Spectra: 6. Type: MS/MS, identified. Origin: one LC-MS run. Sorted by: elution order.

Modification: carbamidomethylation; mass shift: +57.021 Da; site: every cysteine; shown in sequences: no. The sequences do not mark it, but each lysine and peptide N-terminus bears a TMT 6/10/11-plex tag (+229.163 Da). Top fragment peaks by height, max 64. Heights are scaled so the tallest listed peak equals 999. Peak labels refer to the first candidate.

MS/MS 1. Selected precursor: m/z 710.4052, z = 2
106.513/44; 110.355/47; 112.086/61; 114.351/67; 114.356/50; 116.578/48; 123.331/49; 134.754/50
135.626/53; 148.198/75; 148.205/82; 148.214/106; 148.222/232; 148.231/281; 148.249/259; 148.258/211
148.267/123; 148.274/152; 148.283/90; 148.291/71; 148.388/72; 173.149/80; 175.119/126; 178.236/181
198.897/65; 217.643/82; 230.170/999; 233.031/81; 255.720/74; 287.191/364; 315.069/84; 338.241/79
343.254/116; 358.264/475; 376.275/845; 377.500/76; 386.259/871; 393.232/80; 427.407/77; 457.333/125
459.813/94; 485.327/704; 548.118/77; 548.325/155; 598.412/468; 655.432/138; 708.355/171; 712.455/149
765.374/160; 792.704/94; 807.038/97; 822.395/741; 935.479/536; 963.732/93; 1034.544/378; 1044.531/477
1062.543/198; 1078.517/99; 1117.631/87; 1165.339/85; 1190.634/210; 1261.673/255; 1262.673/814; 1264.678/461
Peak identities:
230.170 → cleaved tag
287.191 → b1
358.264 → a2
376.275 → y1
386.259 → b2
457.333 → a3
485.327 → b3
548.325 → y3
598.412 → b4
655.432 → b5
708.355 → y4
712.455 → b6
765.374 → y5
822.395 → y6
935.479 → y7
1034.544 → y8
1044.531 → b9
Sequences that fit:
1) GVVLGGCGDK, secure
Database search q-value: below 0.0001 | Source protein: 4-aminobutyrate aminotransferase, mitochondrial (ABAT, A0ABI7WQ92)

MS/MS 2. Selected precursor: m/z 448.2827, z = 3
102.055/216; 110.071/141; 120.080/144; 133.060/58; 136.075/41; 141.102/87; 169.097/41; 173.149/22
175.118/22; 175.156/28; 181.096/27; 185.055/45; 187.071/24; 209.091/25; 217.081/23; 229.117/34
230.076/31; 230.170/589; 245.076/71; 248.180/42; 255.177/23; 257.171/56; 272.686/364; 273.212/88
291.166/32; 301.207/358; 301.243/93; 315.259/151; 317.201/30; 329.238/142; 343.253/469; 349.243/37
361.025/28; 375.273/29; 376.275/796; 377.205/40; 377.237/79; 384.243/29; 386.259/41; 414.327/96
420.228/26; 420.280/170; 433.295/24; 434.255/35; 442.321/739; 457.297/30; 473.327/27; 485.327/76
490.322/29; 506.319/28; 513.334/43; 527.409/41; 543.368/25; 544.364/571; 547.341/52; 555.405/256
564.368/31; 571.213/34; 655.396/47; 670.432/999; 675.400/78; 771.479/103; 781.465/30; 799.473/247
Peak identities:
102.055 → E immonium
141.102 → int(PA-CO)
169.097 → int(PA)
217.081 → int(DE-CO)
229.117 → int(ID)
230.170 → cleaved tag
245.076 → int(DE)
272.686 → y3^2
315.259 → a1
343.253 → b1
376.275 → y1
414.327 → a2
442.321 → b2
527.409 → a3
544.364 → y3
555.405 → b3
655.396 → y4-H2O
670.432 → b4
771.479 → a5
781.465 → b5-H2O
799.473 → b5
Sequences that fit:
1) LVIDEPAK, probable
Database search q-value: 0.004 | Source protein: PWWP domain-containing protein (HDGF, A0ABI7X5Q9)

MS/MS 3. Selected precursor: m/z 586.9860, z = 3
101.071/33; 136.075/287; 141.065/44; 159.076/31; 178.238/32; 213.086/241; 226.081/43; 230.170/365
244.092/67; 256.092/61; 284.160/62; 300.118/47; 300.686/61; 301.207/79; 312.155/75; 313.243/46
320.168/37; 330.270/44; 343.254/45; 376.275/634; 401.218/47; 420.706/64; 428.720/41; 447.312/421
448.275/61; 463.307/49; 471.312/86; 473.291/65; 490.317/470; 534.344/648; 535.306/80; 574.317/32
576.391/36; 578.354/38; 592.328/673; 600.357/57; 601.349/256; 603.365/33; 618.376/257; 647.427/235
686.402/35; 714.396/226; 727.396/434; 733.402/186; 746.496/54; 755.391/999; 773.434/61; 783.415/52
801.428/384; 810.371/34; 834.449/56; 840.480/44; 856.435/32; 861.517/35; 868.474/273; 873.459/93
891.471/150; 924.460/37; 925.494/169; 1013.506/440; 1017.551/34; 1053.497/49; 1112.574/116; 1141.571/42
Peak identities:
101.071 → Q immonium
136.075 → Y immonium
141.065 → int(GT-H2O)
159.076 → int(GT)
230.170 → cleaved tag
244.092 → int(DQ)
301.207 → b1
376.275 → y1
448.275 → b2
473.291 → y2-NH3
490.317 → y2
535.306 → b3
574.317 → b4-H2O
592.328 → b4
601.349 → y3-NH3
618.376 → y3
727.396 → a5
733.402 → y4
755.391 → b5
834.449 → y5
840.480 → a6
868.474 → b6
873.459 → y6-H2O
891.471 → y6
925.494 → b7
1141.571 → b9
Sequences that fit:
1) AFSGYLGTDQNK, secure
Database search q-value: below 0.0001 | Source protein: S-formylglutathione hydrolase (ESD, A0ABI7ZFB1)

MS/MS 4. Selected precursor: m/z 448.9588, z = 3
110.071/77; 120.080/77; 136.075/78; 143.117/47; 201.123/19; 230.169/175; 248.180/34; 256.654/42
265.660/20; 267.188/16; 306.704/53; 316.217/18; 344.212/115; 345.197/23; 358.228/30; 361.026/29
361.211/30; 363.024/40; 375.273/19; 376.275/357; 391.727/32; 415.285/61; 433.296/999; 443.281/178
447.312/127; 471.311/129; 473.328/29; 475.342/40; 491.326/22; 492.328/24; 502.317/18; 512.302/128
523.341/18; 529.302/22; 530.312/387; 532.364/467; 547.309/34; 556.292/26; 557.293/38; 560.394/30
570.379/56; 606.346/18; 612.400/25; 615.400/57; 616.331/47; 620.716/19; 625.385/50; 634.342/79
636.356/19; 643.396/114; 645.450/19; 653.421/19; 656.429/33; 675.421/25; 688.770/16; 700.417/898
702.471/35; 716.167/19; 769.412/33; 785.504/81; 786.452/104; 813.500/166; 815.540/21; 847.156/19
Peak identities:
201.123 → int(SI)
230.169 → cleaved tag
316.217 → a1
344.212 → b1
376.275 → y1
415.285 → a2
433.296 → y2
443.281 → b2
492.328 → y8-H2O^2
502.317 → a3
512.302 → b3-H2O
530.312 → b3
532.364 → y3
615.400 → a4
625.385 → b4-H2O
643.396 → b4
645.450 → y4
700.417 → b5
702.471 → y5
785.504 → a6
813.500 → b6
Sequences that fit:
1) NVSIGIVGK, secure
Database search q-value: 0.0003 | Source protein: Proteasome subunit alpha type-1 (PSMA1, A0ABI7YPY2)

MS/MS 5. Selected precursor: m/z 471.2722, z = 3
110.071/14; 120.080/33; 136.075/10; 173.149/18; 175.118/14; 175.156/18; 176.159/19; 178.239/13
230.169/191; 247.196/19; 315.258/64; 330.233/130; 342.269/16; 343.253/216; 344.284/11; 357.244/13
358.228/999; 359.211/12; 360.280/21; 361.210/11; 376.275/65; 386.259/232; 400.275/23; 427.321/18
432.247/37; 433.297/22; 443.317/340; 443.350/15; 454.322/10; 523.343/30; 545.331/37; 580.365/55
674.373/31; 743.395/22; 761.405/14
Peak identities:
120.080 → F immonium
230.169 → cleaved tag
361.210 → b1
376.275 → y1
432.247 → b2
523.343 → y2
545.331 → b3
580.365 → y3
674.373 → b4
743.395 → b5-H2O
761.405 → b5
Sequences that fit:
1) MAIESAGFK, probable
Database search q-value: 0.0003 | Source protein: Calpain-1 catalytic subunit (IARS1, A0ABI7ZY33)

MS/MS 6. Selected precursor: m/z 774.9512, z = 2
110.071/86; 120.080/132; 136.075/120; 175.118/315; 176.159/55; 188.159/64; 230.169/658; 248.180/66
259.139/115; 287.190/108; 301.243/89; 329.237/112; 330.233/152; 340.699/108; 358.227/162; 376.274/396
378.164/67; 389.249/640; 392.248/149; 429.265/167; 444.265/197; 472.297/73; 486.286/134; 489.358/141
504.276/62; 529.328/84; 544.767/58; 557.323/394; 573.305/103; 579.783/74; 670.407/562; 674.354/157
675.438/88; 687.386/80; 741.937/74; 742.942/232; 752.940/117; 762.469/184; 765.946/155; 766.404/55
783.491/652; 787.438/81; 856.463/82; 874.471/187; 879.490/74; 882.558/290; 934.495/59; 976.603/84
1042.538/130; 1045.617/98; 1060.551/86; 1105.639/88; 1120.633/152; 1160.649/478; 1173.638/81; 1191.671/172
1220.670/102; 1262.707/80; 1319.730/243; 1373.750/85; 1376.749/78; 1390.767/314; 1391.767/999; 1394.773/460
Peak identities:
136.075 → Y immonium
175.118 → y1
230.169 → cleaved tag
259.139 → y2-NH3
287.190 → b1
330.233 → a2
358.227 → b2
378.164 → int(VYD)
389.249 → y3
429.265 → b3
486.286 → b4
504.276 → y4
529.328 → a5
557.323 → b5
670.407 → b6
765.946 → parent-H2O^2
766.404 → y6
783.491 → b7
879.490 → y7
882.558 → b8
1045.617 → b9
1120.633 → y10
1160.649 → b10
1191.671 → y11
1262.707 → y12
Sequences that fit:
1) GAAGALLVYDITR, secure
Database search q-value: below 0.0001

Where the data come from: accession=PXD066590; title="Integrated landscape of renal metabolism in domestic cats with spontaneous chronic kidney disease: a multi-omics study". The sample comes from Felis catus. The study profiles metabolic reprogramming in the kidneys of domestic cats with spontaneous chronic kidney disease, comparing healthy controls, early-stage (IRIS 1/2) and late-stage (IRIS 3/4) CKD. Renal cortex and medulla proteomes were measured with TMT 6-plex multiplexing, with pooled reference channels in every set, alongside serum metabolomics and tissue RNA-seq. Tissue bead-beaten in RIPA, spiked with beta-lactoglobulin, reduced, alkylated, acetone precipitated, trypsin/Lys-C digested, TMT 6-plex labelled, pooled, RP and SCX cleaned; nanoLC-MS/MS on Orbitrap Fusion Lumos, three injections per TMT set. Proteins were cut into peptides with trypsin. The mass spectrometer was Orbitrap Fusion Lumos.